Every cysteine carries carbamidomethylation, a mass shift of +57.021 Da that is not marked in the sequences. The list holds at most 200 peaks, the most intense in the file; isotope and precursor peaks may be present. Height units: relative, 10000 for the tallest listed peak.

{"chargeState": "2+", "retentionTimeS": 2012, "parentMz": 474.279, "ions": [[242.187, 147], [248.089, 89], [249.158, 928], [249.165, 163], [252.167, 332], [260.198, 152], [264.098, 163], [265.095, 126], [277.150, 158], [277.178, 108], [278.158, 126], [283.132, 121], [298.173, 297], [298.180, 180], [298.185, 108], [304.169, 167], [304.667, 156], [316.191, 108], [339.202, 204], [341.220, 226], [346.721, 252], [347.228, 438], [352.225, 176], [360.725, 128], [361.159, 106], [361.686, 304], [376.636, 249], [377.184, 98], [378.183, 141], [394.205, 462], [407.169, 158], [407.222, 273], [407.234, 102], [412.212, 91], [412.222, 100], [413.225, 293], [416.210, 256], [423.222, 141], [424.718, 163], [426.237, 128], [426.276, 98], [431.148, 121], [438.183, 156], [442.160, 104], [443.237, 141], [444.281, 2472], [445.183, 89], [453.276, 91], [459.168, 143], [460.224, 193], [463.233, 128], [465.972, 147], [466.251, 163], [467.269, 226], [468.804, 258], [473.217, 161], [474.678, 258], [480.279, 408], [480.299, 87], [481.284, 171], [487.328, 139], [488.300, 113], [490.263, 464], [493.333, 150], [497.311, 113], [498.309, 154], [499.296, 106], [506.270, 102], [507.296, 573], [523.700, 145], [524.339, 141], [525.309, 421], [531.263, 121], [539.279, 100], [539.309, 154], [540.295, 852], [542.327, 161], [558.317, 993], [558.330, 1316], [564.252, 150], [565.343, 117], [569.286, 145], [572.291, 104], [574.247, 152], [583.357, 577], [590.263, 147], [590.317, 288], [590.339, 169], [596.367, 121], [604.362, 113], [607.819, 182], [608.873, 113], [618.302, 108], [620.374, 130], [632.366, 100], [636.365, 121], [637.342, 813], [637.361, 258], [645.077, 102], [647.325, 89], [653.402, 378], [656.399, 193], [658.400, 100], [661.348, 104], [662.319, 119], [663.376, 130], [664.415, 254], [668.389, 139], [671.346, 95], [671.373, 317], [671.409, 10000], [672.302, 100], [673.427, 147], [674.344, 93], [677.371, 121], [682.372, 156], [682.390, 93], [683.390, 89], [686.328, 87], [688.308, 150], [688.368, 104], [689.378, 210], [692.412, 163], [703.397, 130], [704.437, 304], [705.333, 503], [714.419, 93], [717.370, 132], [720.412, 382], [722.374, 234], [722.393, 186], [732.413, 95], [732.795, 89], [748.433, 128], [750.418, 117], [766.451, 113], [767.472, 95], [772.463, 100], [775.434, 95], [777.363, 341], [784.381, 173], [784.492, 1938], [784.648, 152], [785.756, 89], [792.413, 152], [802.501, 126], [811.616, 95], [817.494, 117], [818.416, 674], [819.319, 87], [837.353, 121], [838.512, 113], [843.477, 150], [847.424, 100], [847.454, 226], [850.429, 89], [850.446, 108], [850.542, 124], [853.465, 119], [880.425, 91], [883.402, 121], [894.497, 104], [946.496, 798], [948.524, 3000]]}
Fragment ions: {"242.187": "y2-H2O", "249.158": "a2", "260.198": "y2", "298.173": "internal PSL", "341.220": "internal IIN", "347.228": "y3", "412.222": "internal INPS", "426.276": "y4-H2O", "444.281": "y4", "558.330": "y5", "653.402": "y6-H2O", "671.346": "b6-NH3", "671.409": "y6", "688.368": "b6", "767.472": "y7-NH3", "784.492": "y7"}
Best hit: YIINPSLK 99%
Modifications: none | Calculated monoisotopic mass: 946.5488 Da | Intensity explained: 38% | Bond coverage: 6 of 7 | Order not fixed by the main ion series: L7-K8

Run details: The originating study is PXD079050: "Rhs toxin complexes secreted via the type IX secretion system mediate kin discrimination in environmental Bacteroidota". Sample origin: Chryseobacterium nematophagum. Recorded for this sample: material: culture supernatant (secreted proteins); genotype: wild type; time: overnight culture; extract: TCA precipitation. Proteolysis: trypsin. Run on timsTOF HT.